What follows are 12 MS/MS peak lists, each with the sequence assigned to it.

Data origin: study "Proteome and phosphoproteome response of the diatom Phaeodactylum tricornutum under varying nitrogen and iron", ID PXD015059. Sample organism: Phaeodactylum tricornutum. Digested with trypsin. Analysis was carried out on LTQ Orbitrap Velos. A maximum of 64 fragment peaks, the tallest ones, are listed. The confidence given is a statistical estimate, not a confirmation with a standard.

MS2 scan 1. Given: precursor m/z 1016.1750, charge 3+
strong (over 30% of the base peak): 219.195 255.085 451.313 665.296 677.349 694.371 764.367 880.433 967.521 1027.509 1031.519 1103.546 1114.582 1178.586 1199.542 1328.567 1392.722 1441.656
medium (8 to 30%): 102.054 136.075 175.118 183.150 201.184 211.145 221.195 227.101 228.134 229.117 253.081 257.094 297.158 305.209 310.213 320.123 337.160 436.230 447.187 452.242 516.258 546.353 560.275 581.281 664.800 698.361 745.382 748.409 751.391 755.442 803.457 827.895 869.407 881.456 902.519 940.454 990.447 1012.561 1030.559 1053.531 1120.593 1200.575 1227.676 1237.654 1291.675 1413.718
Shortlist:
1) (itraq8)-M(ox)ELGEFGDELNVTIFPDALIM(ox)EAR (0.99)
Precursor mass error: +1.6 ppm; Protein's organism: Phaeodactylum tricornutum
Peak assignments: 102.054 E immonium | 175.118 y1 | 305.209 tag ion | 320.123 internal FGD | 452.242 b1 | 516.258 y9^2 | 581.281 b2 | 694.371 b3 | 748.409 y6 | 751.391 b4 | 755.442 y7-CH4SO | 880.433 b5 | 967.521 y9-CH4SO | 1027.509 b6 | 1031.519 y9 | 1114.582 y10-CH4SO | 1178.586 y10 | 1199.542 b8 | 1291.675 y11 | 1328.567 b9 | 1392.722 y12 | 1441.656 b10

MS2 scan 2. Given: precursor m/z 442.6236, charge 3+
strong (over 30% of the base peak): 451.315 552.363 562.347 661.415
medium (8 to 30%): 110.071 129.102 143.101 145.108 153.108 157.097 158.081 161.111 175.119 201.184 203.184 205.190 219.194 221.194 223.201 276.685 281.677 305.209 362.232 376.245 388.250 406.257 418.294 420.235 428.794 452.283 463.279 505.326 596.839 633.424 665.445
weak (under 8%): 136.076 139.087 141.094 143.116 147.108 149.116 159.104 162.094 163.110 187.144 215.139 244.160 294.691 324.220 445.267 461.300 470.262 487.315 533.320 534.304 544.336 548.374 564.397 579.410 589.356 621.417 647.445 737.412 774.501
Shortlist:
1) (itraq8)-TVGVLTK(itraq8) (0.99)
Precursor mass error: -3.8 ppm; Protein's organism: Phaeodactylum tricornutum
Peak assignments: 129.102 internal VG-CO | 157.097 internal VG | 187.144 internal LT-CO | 215.139 internal LT | 276.685 y2^2 | 305.209 tag ion | 324.220 y3-H2O^2 | 406.257 b1 | 451.315 y1 | 487.315 b2-H2O | 505.326 b2 | 544.336 b3-H2O | 552.363 y2 | 562.347 b3 | 633.424 a4 | 661.415 b4 | 665.445 y3 | 774.501 b5

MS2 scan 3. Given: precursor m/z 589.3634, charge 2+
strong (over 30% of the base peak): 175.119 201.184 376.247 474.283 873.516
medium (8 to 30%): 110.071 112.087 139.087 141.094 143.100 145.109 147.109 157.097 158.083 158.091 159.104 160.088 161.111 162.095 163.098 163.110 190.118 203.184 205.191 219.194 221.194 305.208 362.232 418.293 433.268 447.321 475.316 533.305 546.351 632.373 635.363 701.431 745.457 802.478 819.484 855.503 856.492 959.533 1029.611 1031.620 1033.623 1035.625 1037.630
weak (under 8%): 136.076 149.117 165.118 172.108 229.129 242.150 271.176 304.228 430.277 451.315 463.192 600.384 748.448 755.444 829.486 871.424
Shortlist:
1) (itraq8)-ATTGIALAR (0.99)
Precursor mass error: -0.9 ppm; Protein's organism: Phaeodactylum tricornutum
Peak assignments: 112.087 R-NH3 immonium | 158.091 y1-NH3 | 175.119 y1 | 229.129 y2-NH3 | 242.150 internal GIA | 376.247 b1 | 430.277 y4 | 600.384 y6 | 635.363 b4 | 701.431 y7 | 748.448 b5 | 802.478 y8 | 819.484 b6

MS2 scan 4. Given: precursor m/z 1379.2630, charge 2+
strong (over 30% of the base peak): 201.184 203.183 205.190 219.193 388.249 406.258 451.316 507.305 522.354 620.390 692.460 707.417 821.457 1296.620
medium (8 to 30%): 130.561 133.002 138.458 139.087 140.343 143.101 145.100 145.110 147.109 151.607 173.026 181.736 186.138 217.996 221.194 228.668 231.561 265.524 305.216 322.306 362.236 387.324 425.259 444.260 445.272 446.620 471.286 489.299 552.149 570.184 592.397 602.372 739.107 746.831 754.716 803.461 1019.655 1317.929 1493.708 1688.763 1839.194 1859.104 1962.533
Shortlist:
1) (itraq8)-TTLSNSGDTDLTIDVLDGLAK(itraq8) (0.90)
Precursor mass error: +7.6 ppm; Protein's organism: Phaeodactylum tricornutum
Peak assignments: 406.258 b1 | 451.316 y1 | 489.299 b2-H2O | 507.305 b2 | 522.354 y2 | 592.397 a3 | 602.372 b3-H2O | 620.390 b3 | 692.460 y4 | 707.417 b4 | 803.461 b5-H2O | 821.457 b5 | 1296.620 b10 | 1493.708 b12-NH3

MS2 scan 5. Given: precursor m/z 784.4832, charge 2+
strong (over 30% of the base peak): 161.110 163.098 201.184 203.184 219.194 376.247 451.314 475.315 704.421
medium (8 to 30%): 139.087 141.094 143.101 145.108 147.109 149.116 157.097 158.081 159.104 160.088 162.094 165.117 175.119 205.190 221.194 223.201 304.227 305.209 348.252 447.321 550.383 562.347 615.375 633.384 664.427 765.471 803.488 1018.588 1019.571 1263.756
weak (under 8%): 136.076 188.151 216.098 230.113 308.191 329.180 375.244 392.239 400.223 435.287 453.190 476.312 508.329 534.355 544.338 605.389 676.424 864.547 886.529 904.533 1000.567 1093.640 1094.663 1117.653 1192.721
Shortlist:
1) (itraq8)-AVSAAVTNVK(itraq8) (0.99)
Precursor mass error: -2.3 ppm; Protein's organism: Phaeodactylum tricornutum
Peak assignments: 216.098 internal TN | 230.113 internal SAA | 305.209 tag ion | 329.180 internal VSAA | 348.252 a1 | 376.247 b1 | 447.321 a2 | 451.314 y1 | 475.315 b2 | 534.355 a3 | 544.338 b3-H2O | 550.383 y2 | 562.347 b3 | 605.389 a4 | 615.375 b4-H2O | 633.384 b4 | 664.427 y3 | 676.424 a5 | 704.421 b5 | 765.471 y4 | 803.488 b6 | 864.547 y5 | 886.529 b7-H2O | 904.533 b7 | 1000.567 b8-H2O | 1018.588 b8 | 1093.640 y8 | 1117.653 b9 | 1192.721 y9

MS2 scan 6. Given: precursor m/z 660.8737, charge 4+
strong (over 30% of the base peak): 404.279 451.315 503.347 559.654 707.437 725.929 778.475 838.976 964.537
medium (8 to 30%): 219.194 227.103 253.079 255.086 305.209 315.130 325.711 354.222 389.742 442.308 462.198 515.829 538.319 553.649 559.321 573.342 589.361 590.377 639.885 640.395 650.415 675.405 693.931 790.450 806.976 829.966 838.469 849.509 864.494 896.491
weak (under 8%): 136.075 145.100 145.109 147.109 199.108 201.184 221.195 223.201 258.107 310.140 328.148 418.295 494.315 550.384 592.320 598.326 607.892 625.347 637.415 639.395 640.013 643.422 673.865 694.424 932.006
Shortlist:
1) (itraq8)-VVFGAADPETATFM(ox)K(itraq8)K(itraq8) (0.99)
Precursor mass error: -3.9 ppm; Protein's organism: Phaeodactylum tricornutum
Peak assignments: 199.108 internal PE-CO | 227.103 internal PE | 258.107 internal AAD | 305.209 tag ion | 310.140 internal PET-H2O | 315.130 internal GAAD | 328.148 internal PET | 404.279 b1 | 442.308 y2^2 | 451.315 y1 | 503.347 b2 | 515.829 y3^2 | 559.654 y9^3 | 589.361 y4^2 | 639.885 y5^2 | 650.415 b3 | 675.405 y6^2 | 693.931 y7-CH4SO^2 | 707.437 b4 | 725.929 y7^2 | 778.475 b5 | 790.450 y8^2 | 806.976 y9-CH4SO^2 | 829.966 y9-H2O^2 | 838.976 y9^2 | 849.509 b6 | 864.494 y10-CH4SO^2 | 896.491 y10^2 | 932.006 y11^2 | 964.537 b7

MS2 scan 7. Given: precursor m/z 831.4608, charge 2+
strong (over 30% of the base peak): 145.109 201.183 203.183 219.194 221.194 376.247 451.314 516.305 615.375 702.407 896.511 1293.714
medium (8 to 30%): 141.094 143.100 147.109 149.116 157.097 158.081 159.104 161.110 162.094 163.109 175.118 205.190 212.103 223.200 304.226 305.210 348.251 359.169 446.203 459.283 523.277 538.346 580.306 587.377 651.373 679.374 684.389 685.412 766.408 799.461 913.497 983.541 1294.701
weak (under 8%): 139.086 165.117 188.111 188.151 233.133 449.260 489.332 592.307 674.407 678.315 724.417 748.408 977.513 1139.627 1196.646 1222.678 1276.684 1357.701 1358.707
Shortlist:
1) (itraq8)-AM(ox)GVSPNFSK(itraq8) (0.99)
Precursor mass error: +0.1 ppm; Protein's organism: Phaeodactylum tricornutum
Peak assignments: 305.210 tag ion | 348.251 a1 | 359.169 internal PNF | 376.247 b1 | 446.203 internal SPNF | 451.314 y1 | 459.283 b2-CH4SO | 516.305 b3-CH4SO | 523.277 b2 | 538.346 y2 | 580.306 b3 | 615.375 b4-CH4SO | 651.373 a4 | 679.374 b4 | 685.412 y3 | 702.407 b5-CH4SO | 748.408 b5-H2O | 766.408 b5 | 799.461 y4 | 896.511 y5 | 913.497 b7-CH4SO | 977.513 b7 | 983.541 y6 | 1139.627 y8

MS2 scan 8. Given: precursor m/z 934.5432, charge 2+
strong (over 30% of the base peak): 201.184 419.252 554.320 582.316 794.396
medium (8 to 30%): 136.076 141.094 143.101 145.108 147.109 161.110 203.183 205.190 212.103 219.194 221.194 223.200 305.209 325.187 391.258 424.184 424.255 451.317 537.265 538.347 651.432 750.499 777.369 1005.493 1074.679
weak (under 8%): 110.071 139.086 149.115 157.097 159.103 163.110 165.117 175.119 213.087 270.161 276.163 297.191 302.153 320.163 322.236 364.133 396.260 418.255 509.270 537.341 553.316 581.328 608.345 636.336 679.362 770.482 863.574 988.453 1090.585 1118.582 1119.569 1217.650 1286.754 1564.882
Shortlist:
1) (itraq8)-NYPDPNIVISK(itraq8) (0.99)
Precursor mass error: +2.9 ppm; Protein's organism: Phaeodactylum tricornutum
Peak assignments: 136.076 Y immonium | 212.103 internal PN | 213.087 internal PD | 305.209 tag ion | 325.187 internal PNI | 391.258 a1 | 419.252 b1 | 424.184 internal PDPN | 424.255 internal PNIV | 451.317 y1 | 537.265 internal PDPNI | 537.341 internal PNIVI | 538.347 y2 | 554.320 a2 | 582.316 b2 | 636.336 internal PDPNIV | 651.432 y3 | 679.362 b3 | 750.499 y4 | 777.369 b4-NH3 | 794.396 b4 | 863.574 y5 | 988.453 b6-NH3 | 1005.493 b6 | 1074.679 y7 | 1090.585 a7 | 1118.582 b7 | 1217.650 b8 | 1286.754 y9

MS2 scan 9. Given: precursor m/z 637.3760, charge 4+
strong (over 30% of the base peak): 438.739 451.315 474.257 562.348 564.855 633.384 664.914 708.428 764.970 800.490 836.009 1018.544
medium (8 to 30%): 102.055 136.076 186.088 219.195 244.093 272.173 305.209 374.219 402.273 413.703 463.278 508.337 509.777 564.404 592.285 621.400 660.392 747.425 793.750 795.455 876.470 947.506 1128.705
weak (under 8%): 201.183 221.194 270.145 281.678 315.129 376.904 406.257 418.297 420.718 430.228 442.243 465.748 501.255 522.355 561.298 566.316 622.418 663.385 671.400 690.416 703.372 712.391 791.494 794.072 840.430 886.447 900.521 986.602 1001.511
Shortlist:
1) (itraq8)-TGVANEAALSSLPIDK(itraq8)VPR (0.99)
Precursor mass error: +2.3 ppm; Protein's organism: Phaeodactylum tricornutum
Peak assignments: 102.055 E immonium | 186.088 internal AN | 244.093 internal NE | 272.173 y2 | 305.209 tag ion | 315.129 internal ANE | 376.904 y7^3 | 402.273 y4^2 | 406.257 b1 | 463.278 b2 | 562.348 b3 | 564.855 y7^2 | 621.400 y8^2 | 633.384 b4 | 664.914 y9^2 | 708.428 y10^2 | 747.425 b5 | 764.970 y11^2 | 791.494 y12-H2O^2 | 800.490 y12^2 | 836.009 y13^2 | 876.470 b6 | 900.521 y14^2 | 947.506 b7 | 1001.511 b8-NH3 | 1018.544 b8 | 1128.705 y7

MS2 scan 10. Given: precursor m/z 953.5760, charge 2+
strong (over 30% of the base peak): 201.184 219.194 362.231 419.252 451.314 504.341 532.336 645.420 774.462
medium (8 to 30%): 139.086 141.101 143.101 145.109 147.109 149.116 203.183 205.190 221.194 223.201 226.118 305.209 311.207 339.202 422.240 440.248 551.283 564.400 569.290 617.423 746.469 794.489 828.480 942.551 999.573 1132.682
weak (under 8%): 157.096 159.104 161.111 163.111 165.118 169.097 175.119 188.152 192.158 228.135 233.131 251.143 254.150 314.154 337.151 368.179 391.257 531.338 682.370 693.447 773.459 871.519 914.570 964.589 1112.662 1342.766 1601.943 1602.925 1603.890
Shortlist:
1) (itraq8)-GGILEPAGITEIK(itraq8) (0.99)
Precursor mass error: -1.1 ppm; Protein's organism: Phaeodactylum tricornutum
Peak assignments: 141.101 internal PA-CO | 169.097 internal PA | 226.118 internal PAG | 305.209 tag ion | 339.202 internal PAGI | 362.231 b1 | 391.257 a2 | 419.252 b2 | 440.248 internal PAGIT | 451.314 y1 | 504.341 a3 | 532.336 b3 | 564.400 y2 | 569.290 internal PAGITE | 617.423 a4 | 645.420 b4 | 693.447 y3 | 746.469 a5 | 774.462 b5 | 794.489 y4 | 871.519 b6 | 942.551 b7 | 964.589 y6 | 999.573 b8 | 1112.662 b9 | 1132.682 y8

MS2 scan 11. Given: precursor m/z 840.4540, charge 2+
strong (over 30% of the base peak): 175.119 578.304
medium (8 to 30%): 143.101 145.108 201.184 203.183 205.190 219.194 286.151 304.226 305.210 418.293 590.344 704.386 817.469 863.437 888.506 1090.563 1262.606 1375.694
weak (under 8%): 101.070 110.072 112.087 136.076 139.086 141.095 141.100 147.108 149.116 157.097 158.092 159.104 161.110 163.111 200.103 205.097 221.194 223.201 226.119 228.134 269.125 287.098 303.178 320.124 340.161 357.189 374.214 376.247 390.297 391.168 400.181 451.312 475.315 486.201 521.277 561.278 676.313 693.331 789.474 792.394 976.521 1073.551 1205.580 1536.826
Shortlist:
1) (itraq8)-LGDNIAVDGFAQR (0.99)
Precursor mass error: -0.6 ppm; Protein's organism: Phaeodactylum tricornutum
Peak assignments: 101.070 Q immonium | 112.087 R-NH3 immonium | 158.092 y1-NH3 | 175.119 y1 | 200.103 internal AQ | 205.097 internal GF | 228.134 internal NI | 286.151 y2-NH3 | 287.098 internal GDN | 303.178 y2 | 305.210 tag ion | 320.124 internal DGF | 357.189 y3-NH3 | 374.214 y3 | 390.297 a1 | 400.181 internal GDNI | 418.293 b1 | 475.315 b2 | 521.277 y4 | 561.278 y5-NH3 | 578.304 y5 | 590.344 b3 | 676.313 y6-NH3 | 693.331 y6 | 704.386 b4 | 789.474 a5 | 792.394 y7 | 817.469 b5 | 863.437 y8 | 888.506 b6 | 976.521 y9 | 1073.551 y10-NH3 | 1090.563 y10 | 1205.580 y11 | 1262.606 y12

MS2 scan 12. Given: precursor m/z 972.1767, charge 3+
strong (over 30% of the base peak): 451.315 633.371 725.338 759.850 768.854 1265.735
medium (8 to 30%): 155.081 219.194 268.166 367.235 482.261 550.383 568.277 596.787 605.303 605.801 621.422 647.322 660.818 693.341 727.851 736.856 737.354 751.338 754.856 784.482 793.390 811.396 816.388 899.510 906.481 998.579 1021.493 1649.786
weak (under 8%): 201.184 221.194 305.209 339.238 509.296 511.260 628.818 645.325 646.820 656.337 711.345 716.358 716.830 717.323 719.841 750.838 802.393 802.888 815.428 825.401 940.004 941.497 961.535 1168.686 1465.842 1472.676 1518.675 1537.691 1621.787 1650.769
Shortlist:
1) (itraq8)-GFM(ox)HLDNGQESIPGLVDYAVK(itraq8) (0.99)
Precursor mass error: -2.5 ppm; Protein's organism: Phaeodactylum tricornutum
Peak assignments: 155.081 internal PG | 268.166 internal IPG | 305.209 tag ion | 367.235 internal PGLV | 451.315 y1 | 482.261 internal PGLVD | 509.296 b2 | 511.260 b6^2 | 550.383 y2 | 568.277 b7^2 | 596.787 b8^2 | 621.422 y3 | 633.371 y9^2 | 645.325 internal PGLVDY | 656.337 b3 | 660.818 b9^2 | 716.830 b10-NH3^2 | 725.338 b10^2 | 759.850 b11-H2O^2 | 768.854 b11^2 | 784.482 y4 | 793.390 b4 | 816.388 b12-H2O^2 | 825.401 b12^2 | 899.510 y5 | 906.481 b5 | 998.579 y6 | 1021.493 b6 | 1168.686 y8 | 1265.735 y9 | 1465.842 y11 | 1518.675 b11-H2O | 1621.787 a12 | 1649.786 b12